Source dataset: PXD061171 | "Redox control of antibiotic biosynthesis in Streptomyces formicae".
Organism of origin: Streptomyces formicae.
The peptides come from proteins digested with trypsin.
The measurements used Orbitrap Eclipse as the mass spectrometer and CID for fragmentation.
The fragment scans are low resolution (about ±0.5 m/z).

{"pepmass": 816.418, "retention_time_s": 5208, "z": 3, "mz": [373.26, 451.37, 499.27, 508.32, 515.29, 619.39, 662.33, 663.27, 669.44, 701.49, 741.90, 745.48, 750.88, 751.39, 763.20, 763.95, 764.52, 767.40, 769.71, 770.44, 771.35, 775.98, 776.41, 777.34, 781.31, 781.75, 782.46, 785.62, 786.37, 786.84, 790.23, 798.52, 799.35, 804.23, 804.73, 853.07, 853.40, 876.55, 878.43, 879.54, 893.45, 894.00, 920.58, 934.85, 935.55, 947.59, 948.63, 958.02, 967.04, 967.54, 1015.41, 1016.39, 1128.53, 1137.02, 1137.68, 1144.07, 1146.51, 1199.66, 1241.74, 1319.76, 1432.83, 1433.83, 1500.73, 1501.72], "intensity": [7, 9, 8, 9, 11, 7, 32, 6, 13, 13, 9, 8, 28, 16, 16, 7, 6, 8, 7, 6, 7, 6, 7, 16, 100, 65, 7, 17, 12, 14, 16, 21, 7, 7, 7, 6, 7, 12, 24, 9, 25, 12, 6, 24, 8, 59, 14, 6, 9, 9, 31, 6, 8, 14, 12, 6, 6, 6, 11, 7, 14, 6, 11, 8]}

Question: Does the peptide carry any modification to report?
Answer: Yes, as follows: a TMTpro tag on the N-terminus.

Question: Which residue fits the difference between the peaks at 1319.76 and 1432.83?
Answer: The observed gap, 113.07, agrees with the residue mass of leucine or isoleucine (L/I), 113.08.

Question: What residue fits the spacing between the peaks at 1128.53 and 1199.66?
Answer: Observed difference: 71.13. Matching residue: alanine (A). Residue mass: 71.04.

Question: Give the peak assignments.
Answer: 515.29 y5; 662.33 y6 +F; 777.34 y7 +D; 878.43 y8 +T; 1015.41 y9 +H; 508.32 y9++; 1128.53 y10 +L; 1199.66 y11 +A; 1500.73 y14 +PGF; 750.88 y14++; 786.37 y15++ +A; 619.39 b2 +(tmtpro)-QW; 876.55 b5 +GSI; 947.59 b6 +A; 1319.76 b10; 1432.83 b11 +L; 785.62 b12++ +H; 893.45 b14++ +TD; 967.04 b15++ +F; 1137.02 b19++; 741.90 y14-H2O++; 745.48 b4-H2O; 776.41 b12-H2O++; 958.02 b15-H2O++; 663.27 y6 13C; 879.54 y8 13C; 948.63 b6 13C; 1016.39 y9 13C; 1433.83 b11 13C; 1501.72 y14 13C

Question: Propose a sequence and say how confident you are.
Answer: (tmtpro)-QWGSIAPGFALHTDFPGADR
Confidence in the match: 0.99

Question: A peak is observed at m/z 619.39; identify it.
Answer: Ion b2 is the peak at m/z 619.39: the first 2 residues (QW), charge 1+.